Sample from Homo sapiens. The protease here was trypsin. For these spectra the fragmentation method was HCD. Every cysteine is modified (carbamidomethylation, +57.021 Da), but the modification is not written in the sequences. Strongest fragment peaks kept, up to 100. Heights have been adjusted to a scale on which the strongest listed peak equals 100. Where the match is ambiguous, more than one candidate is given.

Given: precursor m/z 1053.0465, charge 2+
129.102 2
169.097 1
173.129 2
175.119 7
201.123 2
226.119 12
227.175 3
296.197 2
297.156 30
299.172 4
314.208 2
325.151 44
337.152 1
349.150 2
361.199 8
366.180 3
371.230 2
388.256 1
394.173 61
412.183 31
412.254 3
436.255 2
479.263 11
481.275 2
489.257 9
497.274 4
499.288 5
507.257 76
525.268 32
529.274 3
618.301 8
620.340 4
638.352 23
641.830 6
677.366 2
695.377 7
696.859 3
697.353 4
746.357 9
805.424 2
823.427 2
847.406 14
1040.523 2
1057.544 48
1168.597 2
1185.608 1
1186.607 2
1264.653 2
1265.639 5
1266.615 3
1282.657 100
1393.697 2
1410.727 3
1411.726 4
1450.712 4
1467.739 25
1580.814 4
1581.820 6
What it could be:
* [Gln->pyro-Glu]-QGGVSLLGQPQPLTQEQWR	0.99
Explained intensity: 93%; Cleavages seen: 14 of 18; Protein's organism: Homo sapiens; Observed mass: 2104.078 Da; Order not shown by the fragments: Q1-V4, P12-L13
Annotation:
  175.119 y1
  361.199 y2
  489.257 y3
  618.301 y4
  746.357 y5
  847.406 y6
  1057.544 y8
  1185.608 y9
  1282.657 y10
  641.830 y10^2+
  1467.739 y12
  1580.814 y13
  325.151 b4
  412.183 b5
  525.268 b6
  638.352 b7
  695.377 b8
  823.427 b9
  1040.523 y8-NH3
  1264.653 y10-H2O
  1265.639 y10-NH3
  1393.697 y11-NH3
  696.859 y11-H2O^2+
  697.353 y11-NH3^2+
  1450.712 y12-NH3
  394.173 b5-H2O
  507.257 b6-H2O
  620.340 b7-H2O
  677.366 b8-H2O
  805.424 b9-H2O
  297.156 a4
  497.274 a6
  173.129 internal-SL-CO
  201.123 internal-SL
  226.119 internal-QP
  227.175 internal-LL
  296.197 internal-SLL-H2O
  299.172 internal-LGQ
  314.208 internal-SLL
  371.230 internal-SLLG
  412.254 internal-LLGQ
  436.255 internal-PQPL
  1581.820 y13 isotope